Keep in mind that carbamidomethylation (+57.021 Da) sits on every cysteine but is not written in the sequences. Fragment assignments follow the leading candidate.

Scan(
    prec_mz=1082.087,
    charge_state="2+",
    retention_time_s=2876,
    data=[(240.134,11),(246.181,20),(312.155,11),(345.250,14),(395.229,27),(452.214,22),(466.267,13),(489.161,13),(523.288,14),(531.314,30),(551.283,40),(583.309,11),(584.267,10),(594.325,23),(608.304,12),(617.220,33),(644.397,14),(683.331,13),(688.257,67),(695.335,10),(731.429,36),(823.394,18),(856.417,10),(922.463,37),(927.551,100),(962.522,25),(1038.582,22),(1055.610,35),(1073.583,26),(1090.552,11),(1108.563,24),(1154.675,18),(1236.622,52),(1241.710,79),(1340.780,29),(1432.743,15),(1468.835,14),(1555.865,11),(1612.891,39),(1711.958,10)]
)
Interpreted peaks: 240.13: b2, 246.18: y2, 312.16: PDV internal, 345.25: y3, 452.21: b4, 523.29: a5, 531.31: y5, 551.28: b5, 583.31: PVSLGE internal, 584.27: PDVGSQ internal, 608.30: b6, 644.40: y6, 695.34: b7, 731.43: y7, 823.39: b8, 922.46: b9, 927.55: y9, 962.52: y19^2, 1038.58: y10-NH3, 1055.61: y10, 1073.58: parent-NH3^2, 1090.55: b11-H2O, 1108.56: b11, 1154.68: y11, 1236.62: b12, 1241.71: y12, 1340.78: y13, 1432.74: b14, 1468.84: y14, 1555.87: y15, 1612.89: y16, 1711.96: y17
Rank 1: [Gln->pyro-Glu]-QKPDVGSQVSVQPVSLGEVVK 99%
PTMs: cyclisation to pyroglutamate on the N-terminus
Formula: C95H159N25O32
Calculated mass: 2162.1583 Da
Species: Synechocystis sp.
Observed mass: 2162.159 Da
Order not shown by the fragments: Q1-K2, P3-D4, P13-V14, G17-E18, V20-K21

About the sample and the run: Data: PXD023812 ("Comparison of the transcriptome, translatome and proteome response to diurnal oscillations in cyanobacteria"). Organism: Synechocystis sp. PCC 6803 substr. GT-I. Sample details: strain: PCC 6803 substrain GT-I; material: cells; medium: BG-11; setting: turbidostat photobioreactor, artificial day-night light regime, 7% CO2. Protease: trypsin. Fragmentation was carried out by HCD, with Q Exactive HF as the instrument.